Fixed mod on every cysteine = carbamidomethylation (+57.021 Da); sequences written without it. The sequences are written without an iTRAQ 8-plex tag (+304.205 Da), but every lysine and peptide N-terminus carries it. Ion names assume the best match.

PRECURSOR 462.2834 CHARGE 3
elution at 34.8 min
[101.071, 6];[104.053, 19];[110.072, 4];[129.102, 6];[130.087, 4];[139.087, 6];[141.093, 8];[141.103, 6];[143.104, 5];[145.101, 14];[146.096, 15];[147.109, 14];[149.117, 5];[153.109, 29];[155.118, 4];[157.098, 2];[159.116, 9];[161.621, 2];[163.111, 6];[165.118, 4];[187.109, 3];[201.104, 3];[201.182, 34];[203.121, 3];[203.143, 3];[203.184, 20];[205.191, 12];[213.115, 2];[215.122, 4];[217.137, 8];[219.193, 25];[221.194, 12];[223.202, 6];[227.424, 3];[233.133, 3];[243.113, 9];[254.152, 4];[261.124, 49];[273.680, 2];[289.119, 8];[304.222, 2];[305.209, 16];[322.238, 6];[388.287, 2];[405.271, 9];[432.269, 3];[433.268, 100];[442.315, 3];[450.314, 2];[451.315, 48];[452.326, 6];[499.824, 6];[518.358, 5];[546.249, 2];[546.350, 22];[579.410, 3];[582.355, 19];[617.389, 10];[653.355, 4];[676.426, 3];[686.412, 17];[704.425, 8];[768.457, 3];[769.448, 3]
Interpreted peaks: 451.315 (y1 +K) | 582.355 (y2 +M) | 768.457 (y4 +SV) | 433.268 (b1 +Q) | 546.350 (b2 +I) | 617.389 (b3 +A) | 704.425 (b4 +S) | 686.412 (b4-H2O) | 405.271 (a1) | 518.358 (a2) | 676.426 (a4) | 101.071 (imm. Q) | 104.053 (imm. M) | 305.209 (intact tag)
First choice: QIASVMK
Conf.: 0.99
Runners-up: -
Chemical formula: C47[13C]14H109N15[15N]2O16S
Precursor mass error: -6.2 ppm

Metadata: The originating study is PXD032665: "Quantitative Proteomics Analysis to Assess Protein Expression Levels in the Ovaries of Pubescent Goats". Organism: Capra hircus. Sample details: strain: Anhui white goat; material: ovary; itraq mix: prepubertal and pubertal ovaries. The proteins underwent trypsin digestion. Instrument for these spectra: Q Exactive HF.